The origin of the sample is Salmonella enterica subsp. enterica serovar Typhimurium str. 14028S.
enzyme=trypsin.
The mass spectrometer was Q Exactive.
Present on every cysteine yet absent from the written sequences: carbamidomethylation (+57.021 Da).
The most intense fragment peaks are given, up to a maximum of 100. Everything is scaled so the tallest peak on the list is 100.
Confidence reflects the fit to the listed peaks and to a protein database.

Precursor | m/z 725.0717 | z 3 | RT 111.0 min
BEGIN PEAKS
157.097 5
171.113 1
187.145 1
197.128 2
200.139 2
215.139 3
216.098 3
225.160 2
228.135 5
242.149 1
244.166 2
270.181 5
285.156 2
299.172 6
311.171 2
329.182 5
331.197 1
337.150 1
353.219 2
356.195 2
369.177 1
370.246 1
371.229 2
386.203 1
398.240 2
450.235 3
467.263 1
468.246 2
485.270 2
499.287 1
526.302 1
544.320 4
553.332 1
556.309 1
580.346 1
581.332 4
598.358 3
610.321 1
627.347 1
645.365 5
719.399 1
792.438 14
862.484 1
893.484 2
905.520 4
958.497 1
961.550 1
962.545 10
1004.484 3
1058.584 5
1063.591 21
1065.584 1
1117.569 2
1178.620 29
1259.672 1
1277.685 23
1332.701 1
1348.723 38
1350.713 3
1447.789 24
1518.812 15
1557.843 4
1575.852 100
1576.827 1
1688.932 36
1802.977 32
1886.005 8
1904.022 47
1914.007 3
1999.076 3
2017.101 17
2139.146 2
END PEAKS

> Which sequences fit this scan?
{"GVLTNLGAVAVDTGIFTGRSPK": "99%"}

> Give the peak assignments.
- 157.097: b2
- 171.113: internal-LG
- 187.145: internal-LT-CO
- 197.128: internal-LT-H2O
- 200.139: internal-NL-CO
- 215.139: internal-LT
- 216.098: internal-TN
- 228.135: internal-NL
- 242.149: internal-LGA
- 244.166: y2
- 270.181: b3
- 285.156: internal-NLG
- 299.172: internal-GAVA
- 311.171: internal-LTN-H2O
- 329.182: internal-LTN
- 331.197: y3
- 353.219: b4-H2O
- 356.195: internal-NLGA
- 371.229: b4
- 386.203: internal-TNLG
- 467.263: b5-H2O
- 468.246: b5-NH3
- 485.270: b5
- 544.320: y5
- 580.346: b6-H2O
- 581.332: b6-NH3
- 598.358: b6
- 645.365: y6
- 719.399: precursor-NH3^3
- 792.438: y7
- 893.484: y18-NH3^2
- 905.520: y8
- 962.545: y9
- 1058.584: y21^2
- 1063.591: y10
- 1178.620: y11
- 1259.672: y12-H2O
- 1277.685: y12
- 1348.723: y13
- 1447.789: y14
- 1557.843: y16-H2O
- 1575.852: y16
- 1688.932: y17
- 1802.977: y18
- 1886.005: y19-H2O
- 1904.022: y19
- 2017.101: y20

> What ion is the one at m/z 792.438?
m/z: 792.438 | Ion: y7 | Description: the last 7 residues (FTGRSPK), charge 1+

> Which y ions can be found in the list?
y2, y3, y5, y6, y7, y8, y9, y10, y11, y12, y13, y14, y16, y17, y18, y19, y20 and y21.